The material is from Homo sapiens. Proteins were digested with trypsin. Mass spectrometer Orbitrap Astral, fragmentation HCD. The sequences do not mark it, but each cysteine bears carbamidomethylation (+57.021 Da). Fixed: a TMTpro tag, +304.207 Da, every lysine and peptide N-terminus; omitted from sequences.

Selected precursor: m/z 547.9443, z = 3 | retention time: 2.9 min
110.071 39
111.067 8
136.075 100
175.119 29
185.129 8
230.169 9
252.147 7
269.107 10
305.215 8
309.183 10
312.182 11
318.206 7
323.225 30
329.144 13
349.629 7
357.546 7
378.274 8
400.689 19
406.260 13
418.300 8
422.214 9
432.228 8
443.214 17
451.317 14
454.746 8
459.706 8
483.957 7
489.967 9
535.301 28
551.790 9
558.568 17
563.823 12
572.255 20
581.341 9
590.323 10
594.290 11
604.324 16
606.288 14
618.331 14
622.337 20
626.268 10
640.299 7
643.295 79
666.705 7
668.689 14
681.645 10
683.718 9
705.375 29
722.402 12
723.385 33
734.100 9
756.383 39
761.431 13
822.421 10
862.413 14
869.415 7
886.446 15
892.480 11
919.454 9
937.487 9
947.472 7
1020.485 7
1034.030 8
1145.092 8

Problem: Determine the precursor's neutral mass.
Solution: M = (m/z − 1.00728) × 3 = 1640.811 Da.

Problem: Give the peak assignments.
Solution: 175.12: y1, 312.18: y2, 443.21: y3, 572.26: y4, 643.30: y5, 756.38: y6, 919.45: y7, 1020.49: y8, 406.26: b1, 535.30: b2, 622.34: b3, 723.39: b4, 886.45: b5, 626.27: y5-NH3, 604.32: b3-H2O, 705.38: b4-H2O, 378.27: a1, 185.13: int(LA), 269.11: int(MH), 110.07: imm(H), 136.08: imm(Y), 305.22: tag ion

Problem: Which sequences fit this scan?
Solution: TESTYLAEMHR - 99%

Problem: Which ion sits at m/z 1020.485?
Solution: m/z 1020.485 is identified as y8, representing the last 8 residues (TYLAEMHR), charge 1+.